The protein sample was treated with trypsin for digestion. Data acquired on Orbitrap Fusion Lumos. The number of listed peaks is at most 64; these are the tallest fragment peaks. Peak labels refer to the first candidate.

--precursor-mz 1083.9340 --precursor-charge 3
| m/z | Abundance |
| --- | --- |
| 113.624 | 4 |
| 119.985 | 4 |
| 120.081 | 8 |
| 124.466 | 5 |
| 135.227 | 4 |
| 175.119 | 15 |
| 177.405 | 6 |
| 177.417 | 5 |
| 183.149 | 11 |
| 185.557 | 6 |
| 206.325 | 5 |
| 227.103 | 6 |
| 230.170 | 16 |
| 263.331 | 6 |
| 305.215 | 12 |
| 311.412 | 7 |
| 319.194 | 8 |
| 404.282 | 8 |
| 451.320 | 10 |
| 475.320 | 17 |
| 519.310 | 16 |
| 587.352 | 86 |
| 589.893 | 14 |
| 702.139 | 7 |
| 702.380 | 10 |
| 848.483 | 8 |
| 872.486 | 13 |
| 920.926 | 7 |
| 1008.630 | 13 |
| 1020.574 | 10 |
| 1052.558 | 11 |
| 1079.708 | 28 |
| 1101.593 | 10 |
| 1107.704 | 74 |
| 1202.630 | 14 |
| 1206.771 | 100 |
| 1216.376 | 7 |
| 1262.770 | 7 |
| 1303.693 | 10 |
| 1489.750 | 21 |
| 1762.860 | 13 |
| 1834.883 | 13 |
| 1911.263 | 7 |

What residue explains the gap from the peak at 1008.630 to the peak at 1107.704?
The two peaks differ by 99.074; this matches valine (V), residue mass 99.068.

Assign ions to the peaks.
175.119,y_1
305.215,cleaved tag
404.282,b_1
519.310,b_2
587.352,y_5
702.380,y_6
872.486,y_8
1008.630,b_4
1079.708,a_5
1101.593,y_10
1107.704,b_5
1202.630,y_11
1206.771,b_6
1303.693,y_12
1489.750,y_14
1762.860,y_17

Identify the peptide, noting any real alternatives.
{"[+304.2071]-VDK[+304.2071]GVVPLAGTDGETTTQGLDGLLER": "very high"}

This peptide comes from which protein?
Fructose-bisphosphate aldolase C (Aldoc, P05063), residues 109 to 134.

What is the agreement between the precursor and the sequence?
The computed m/z is 1083.9323; the error is therefore +1.6 ppm.

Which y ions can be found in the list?
y1, y5, y6, y8, y10, y11, y12, y14 and y17.